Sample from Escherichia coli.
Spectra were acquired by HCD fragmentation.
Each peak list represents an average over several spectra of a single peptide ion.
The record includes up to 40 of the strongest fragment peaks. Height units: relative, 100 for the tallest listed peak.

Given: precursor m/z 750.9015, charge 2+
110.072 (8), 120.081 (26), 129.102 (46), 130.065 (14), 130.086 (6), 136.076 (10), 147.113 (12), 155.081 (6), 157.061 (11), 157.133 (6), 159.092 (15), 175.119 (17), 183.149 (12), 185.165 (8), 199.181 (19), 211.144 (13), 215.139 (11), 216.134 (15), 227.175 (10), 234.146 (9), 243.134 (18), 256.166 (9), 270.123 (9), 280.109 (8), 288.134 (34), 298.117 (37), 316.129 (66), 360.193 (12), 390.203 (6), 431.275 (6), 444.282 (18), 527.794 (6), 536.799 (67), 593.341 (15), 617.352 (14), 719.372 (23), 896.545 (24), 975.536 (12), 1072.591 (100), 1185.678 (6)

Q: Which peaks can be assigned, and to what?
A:
175.12 y1
431.28 y4
617.35 y5
975.54 y9
1072.59 y10
536.80 y10++
1185.68 y11
593.34 y11++
316.13 b2
527.79 y10-H2O++
298.12 b2-H2O
288.13 a2
155.08 internal PG
183.15 internal LP-CO
211.14 internal LP
215.14 internal TI
159.09 imm W

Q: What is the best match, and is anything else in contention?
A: EWLPGSTIWAGKR (99%)

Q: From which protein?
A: Maltoporin (lamB, P02943), residues 118 to 130.

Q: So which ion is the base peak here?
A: Peak at m/z 1072.591, assigned y10: the last 10 residues (PGSTIWAGKR), charge 1+.

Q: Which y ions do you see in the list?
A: y1, y4, y5, y9, y10 and y11.

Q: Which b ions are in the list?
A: b2.